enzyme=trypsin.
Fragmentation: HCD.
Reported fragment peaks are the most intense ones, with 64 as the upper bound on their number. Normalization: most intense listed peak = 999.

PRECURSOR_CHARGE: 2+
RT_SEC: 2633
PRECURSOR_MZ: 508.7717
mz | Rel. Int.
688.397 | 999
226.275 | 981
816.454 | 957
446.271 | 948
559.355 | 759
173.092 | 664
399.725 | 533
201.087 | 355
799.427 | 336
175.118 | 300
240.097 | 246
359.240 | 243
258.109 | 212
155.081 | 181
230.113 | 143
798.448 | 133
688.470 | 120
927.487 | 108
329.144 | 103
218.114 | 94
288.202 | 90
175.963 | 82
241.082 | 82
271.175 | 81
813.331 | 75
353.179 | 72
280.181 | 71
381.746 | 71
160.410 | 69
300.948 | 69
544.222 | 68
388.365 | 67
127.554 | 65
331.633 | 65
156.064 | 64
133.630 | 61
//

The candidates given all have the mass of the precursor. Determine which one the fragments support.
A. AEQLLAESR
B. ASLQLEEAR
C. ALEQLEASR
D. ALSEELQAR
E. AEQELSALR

Choice E, AEQELSALR. Compare the matched b and y ions: 5 for A, 1 for B, 1 for C, 1 for D and 10 for E.

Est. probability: 0.99
Labelled peaks: 175.118 y1, 288.202 y2, 359.240 y3, 446.271 y4, 559.355 y5, 280.181 y5++, 688.397 y6, 816.454 y7, 201.087 b2, 329.144 b3, 271.175 y2-NH3, 798.448 y7-H2O, 799.427 y7-NH3, 399.725 y7-H2O++, 927.487 y8-H2O, 173.092 a2, 230.113 internal EQ-CO, 240.097 internal EQ-H2O, 258.109 internal EQ